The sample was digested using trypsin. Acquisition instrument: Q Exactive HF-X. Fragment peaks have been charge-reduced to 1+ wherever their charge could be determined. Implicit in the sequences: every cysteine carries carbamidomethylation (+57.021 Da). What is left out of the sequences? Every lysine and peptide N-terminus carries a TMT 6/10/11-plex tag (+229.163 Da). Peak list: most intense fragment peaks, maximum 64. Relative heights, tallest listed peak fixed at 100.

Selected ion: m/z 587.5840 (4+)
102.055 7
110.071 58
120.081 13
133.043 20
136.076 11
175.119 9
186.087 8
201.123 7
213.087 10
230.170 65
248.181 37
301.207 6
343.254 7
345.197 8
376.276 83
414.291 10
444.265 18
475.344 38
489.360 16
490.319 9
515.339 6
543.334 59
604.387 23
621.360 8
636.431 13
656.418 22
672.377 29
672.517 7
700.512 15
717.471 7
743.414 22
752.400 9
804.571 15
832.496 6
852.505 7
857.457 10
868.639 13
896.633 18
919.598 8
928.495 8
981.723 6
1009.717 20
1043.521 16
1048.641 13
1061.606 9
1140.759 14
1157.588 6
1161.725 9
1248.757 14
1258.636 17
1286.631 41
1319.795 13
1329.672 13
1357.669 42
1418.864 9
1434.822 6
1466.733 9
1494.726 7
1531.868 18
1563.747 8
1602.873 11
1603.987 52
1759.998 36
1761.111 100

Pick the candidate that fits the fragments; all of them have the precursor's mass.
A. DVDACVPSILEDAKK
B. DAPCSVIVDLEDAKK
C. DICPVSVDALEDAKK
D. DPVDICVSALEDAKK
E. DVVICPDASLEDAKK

Answer E: DVVICPDASLEDAKK. Looking at matched b and y ions, we get 7 for A, 6 for B, 6 for C, 8 for D and 13 for E.

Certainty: 0.99
Matched peaks: 102.055 is imm(E), 133.043 is imm(C(cam)), 230.170 is tag ion, 345.197 is b(1), 376.276 is y(1), 444.265 is b(2), 515.339 is a(3), 543.334 is b(3), 656.418 is b(4), 804.571 is y(3), 919.598 is y(4), 1048.641 is y(5), 1161.725 is y(6), 1248.757 is y(7), 1319.795 is y(8), 1434.822 is y(9), 1531.868 is y(10)